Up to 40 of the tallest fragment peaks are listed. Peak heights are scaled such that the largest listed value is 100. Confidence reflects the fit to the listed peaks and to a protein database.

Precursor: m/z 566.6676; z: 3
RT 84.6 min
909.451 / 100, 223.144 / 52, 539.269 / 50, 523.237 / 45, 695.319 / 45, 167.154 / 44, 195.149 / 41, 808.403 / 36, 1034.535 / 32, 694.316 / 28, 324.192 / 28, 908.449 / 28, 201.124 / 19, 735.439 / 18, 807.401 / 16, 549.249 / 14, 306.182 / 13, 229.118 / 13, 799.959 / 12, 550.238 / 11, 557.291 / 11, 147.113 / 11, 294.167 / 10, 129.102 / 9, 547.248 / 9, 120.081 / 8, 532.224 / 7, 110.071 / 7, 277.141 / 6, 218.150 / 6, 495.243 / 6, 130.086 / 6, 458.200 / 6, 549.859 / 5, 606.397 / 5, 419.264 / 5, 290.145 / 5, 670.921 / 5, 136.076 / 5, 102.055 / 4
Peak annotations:
mz,ion
147.11,y1
218.15,y2
549.86,y10^2
606.40,y11^2
670.92,y12^2
735.44,y13^2
799.96,y14^2
229.12,b2
129.10,y1-18
130.09,y1-17
201.12,a2
102.06,E immonium
First choice: VEEEIVTLRQVLAAK (prob. 90%)
PTMs: none
Chemical formula: C75H132N20O24
Monoisotopic mass: 1696.9723 Da
Precursor error: +5.1 ppm
Bond coverage: 7 of 14
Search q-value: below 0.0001
Taxon: Mus musculus

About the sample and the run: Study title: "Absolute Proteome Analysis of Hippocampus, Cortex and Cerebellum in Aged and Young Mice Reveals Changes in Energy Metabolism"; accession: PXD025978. Sample species: Mus musculus. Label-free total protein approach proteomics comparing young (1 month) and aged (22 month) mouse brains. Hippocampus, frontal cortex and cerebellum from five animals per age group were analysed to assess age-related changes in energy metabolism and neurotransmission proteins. The sample: strain: C57BL/10J; extract: SDS lysate, MED FASP LysC and trypsin digest. For digestion, trypsin was used. Fragmentation was carried out by HCD, with Q Exactive HF as the instrument.